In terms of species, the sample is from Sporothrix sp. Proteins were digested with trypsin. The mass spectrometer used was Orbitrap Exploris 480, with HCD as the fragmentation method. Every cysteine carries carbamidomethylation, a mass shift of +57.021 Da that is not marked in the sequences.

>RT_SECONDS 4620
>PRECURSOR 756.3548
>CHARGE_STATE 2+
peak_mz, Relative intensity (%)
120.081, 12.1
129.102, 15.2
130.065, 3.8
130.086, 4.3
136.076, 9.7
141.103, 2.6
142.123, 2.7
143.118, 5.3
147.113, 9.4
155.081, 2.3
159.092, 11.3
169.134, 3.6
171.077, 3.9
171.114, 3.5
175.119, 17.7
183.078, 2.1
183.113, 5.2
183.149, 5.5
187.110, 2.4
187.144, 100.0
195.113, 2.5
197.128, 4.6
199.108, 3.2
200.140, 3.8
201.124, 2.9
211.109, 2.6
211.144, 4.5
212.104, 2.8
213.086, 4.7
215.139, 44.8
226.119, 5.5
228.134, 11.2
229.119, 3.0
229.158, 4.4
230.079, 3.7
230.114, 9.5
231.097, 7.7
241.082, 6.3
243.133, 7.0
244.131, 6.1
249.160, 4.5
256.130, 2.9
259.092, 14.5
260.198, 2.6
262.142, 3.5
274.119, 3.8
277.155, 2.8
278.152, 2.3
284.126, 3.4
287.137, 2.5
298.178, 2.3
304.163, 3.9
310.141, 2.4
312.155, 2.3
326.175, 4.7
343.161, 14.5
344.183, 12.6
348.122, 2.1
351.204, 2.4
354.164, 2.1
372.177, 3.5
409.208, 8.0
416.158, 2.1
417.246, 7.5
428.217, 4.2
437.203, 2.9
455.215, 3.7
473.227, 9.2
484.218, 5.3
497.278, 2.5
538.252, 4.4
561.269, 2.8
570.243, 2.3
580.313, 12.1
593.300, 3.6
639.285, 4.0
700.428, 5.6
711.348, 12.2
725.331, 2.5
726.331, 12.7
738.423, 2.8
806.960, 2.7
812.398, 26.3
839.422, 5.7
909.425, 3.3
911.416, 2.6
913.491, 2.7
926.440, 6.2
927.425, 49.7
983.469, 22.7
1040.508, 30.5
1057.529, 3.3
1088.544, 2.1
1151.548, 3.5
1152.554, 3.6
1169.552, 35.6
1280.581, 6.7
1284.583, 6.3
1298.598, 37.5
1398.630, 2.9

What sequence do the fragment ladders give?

From precursor m/z 756.3548 and charge 2+, the neutral mass comes to 1510.695 Da.

Start at 19.018 (water plus a proton) and follow the y series from the C-terminus:
y1 147.113: +128.095 = K
y2 262.142: +115.029 = D
y3 409.208: +147.066 = F
y4 538.252: +129.044 = E
y6 726.331: +188.079 = a gap, perhaps G + M, or S + T
y7 839.422: +113.091 = L/I
y8 926.440: +87.018 = S
y9 983.469: +57.029 = G
y10 1169.552: +186.083 = W
y11 1284.583: +115.031 = D
y12 1398.630: +114.047 = N
Mass difference, last y ion to MH+: 113.07 = L/I

b fragments, read from the N-terminus, starting with one proton (1.007):
b2 228.134: +227.127 = a gap, perhaps A + R, or L/I + N, or Q + V
b3 343.161: +115.027 = D

These singly charged ions give only part of the sequence: LNDWGSL<gap 188.079>EFDK. Any L could be I.

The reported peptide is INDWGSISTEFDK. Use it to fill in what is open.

188.079: ST, 188.080 by calculation
The whole peptide comes to 1510.694 Da, against 1510.695 measured.

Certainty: 99%
Fragment ions: 120.081 is imm F; 129.102 is y1-H2O+; 130.086 is y1-NH3+; 147.113 is y1+; 159.092 is imm W; 200.140 is a2+; 211.109 is b2-NH3+; 228.134 is b2+; 244.131 is y2-H2O+; 262.142 is y2+; 343.161 is b3+; 409.208 is y3+; 416.158 is int(NDW); 455.215 is y8-NH3++; 538.252 is y4+; 726.331 is y6+; 839.422 is y7+; 909.425 is y8-NH3+; 926.440 is y8+; 983.469 is y9+; 1151.548 is y10-H2O+; 1152.554 is y10-H2O+ iso1; 1169.552 is y10+; 1284.583 is y11+; 1398.630 is y12+